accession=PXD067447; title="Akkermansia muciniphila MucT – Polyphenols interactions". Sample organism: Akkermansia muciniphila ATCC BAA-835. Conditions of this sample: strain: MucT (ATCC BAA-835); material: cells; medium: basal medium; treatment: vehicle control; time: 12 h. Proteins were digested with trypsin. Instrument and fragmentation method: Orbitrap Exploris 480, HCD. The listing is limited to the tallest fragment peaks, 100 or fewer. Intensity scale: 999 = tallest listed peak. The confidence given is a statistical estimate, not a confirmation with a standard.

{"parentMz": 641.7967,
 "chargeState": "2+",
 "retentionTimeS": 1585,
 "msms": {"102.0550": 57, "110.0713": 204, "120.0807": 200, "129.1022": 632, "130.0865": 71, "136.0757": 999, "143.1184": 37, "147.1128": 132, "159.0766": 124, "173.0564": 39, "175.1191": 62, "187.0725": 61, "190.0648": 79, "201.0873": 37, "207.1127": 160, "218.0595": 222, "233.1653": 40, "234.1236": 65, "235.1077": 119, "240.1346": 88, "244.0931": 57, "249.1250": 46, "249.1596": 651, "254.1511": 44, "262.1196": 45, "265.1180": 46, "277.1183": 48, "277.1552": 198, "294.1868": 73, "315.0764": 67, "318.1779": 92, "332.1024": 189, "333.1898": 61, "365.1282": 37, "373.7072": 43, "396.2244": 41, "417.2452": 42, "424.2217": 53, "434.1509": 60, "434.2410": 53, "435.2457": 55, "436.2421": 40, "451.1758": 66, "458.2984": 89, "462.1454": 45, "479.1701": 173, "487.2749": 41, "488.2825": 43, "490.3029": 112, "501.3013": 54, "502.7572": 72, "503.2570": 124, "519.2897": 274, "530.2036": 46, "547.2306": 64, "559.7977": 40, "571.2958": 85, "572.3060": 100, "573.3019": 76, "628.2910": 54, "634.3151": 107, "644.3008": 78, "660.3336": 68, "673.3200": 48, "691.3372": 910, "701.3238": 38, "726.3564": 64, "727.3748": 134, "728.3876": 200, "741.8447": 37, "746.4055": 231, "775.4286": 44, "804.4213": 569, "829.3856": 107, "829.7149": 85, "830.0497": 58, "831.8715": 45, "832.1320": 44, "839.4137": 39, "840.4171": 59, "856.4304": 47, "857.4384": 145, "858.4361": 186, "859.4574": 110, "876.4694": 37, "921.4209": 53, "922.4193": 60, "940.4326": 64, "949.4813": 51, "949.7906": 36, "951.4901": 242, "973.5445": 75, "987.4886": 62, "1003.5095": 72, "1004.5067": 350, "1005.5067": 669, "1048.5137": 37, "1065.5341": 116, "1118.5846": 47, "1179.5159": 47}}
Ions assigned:
175.1191: y1 +R
333.1898: y3 +TG
519.2897: y5 +SV
634.3151: y6 +D
691.3372: y7 +G
804.4213: y8 +L
951.4901: y9 +F
1065.5341: y10 +N
218.0595: b2 +NC
332.1024: b3 +N
479.1701: b4 +F
673.3200: y7-H2O
1048.5137: y10-NH3
315.0764: b3-NH3
462.1454: b4-NH3
190.0648: a2
451.1758: a4
365.1282: CNF internal
120.0807: immonium F
Interpretation: NCNFLGDSVTGR 99%
Calculated monoisotopic mass: 1281.5772 Da; Precursor mass error: +1.3 ppm; Share of listed intensity explained: 28%; Backbone bonds with an ion: 8 of 11; Residues the ladder does not order: N1-C2, S8-V9, T10-G11
Apparently also in the isolation window: YIFEGVHGVMK, charge 2, m/z 640.33; its peaks: y1 147.1128, b2 277.1552, b3 424.2217, y4 434.2410, y8 856.4304, y9 1003.5095